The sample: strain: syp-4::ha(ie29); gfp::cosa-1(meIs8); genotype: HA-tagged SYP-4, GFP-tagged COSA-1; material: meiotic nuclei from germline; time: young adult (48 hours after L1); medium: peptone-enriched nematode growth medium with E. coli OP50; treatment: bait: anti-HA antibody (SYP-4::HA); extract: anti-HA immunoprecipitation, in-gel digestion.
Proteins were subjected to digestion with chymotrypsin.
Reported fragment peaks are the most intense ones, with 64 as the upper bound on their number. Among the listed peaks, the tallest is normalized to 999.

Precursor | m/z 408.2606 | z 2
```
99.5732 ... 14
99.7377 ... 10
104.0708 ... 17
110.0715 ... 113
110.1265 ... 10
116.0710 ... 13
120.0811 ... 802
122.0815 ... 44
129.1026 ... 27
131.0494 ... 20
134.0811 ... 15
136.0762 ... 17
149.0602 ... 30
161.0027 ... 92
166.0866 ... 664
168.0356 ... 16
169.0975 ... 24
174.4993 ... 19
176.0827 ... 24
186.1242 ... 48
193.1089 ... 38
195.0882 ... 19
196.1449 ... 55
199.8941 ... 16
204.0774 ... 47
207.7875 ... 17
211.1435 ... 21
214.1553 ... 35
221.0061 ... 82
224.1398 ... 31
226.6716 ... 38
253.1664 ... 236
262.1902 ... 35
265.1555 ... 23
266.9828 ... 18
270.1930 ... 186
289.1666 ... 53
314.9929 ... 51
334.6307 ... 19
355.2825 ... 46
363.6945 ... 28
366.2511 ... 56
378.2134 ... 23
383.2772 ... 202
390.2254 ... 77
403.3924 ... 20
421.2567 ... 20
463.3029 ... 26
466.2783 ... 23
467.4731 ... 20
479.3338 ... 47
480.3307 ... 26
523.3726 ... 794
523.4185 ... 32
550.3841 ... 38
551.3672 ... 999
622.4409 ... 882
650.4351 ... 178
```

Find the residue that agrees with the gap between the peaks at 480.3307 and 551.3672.
A gap of 71.0365 fits alanine (A), residue mass 71.0371.

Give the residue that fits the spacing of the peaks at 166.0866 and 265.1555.
The spacing comes out at 99.0689. That corresponds to valine (V), residue mass 99.0684.

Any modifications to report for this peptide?
Modifications to report: none.

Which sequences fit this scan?
IRLPAVF
Conf.: 0.99

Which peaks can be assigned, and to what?
mz,ion
120.0811,Imm-F
166.0866,y1
169.0975,internal PA
211.1435,internal LP
253.1664,b2-NH3
265.1555,y2
270.1930,b2
355.2825,a3
366.2511,b3-NH3
383.2772,b3
463.3029,b4-NH3
480.3307,b4
523.3726,a5
551.3672,b5
622.4409,a6
650.4351,b6

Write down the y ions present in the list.
y1 and y2.

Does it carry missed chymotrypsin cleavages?
No missed sites.

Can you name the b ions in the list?
b2, b3, b4, b5 and b6.

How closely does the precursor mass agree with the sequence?
Calculated m/z: 408.2605; error: +0.2 ppm.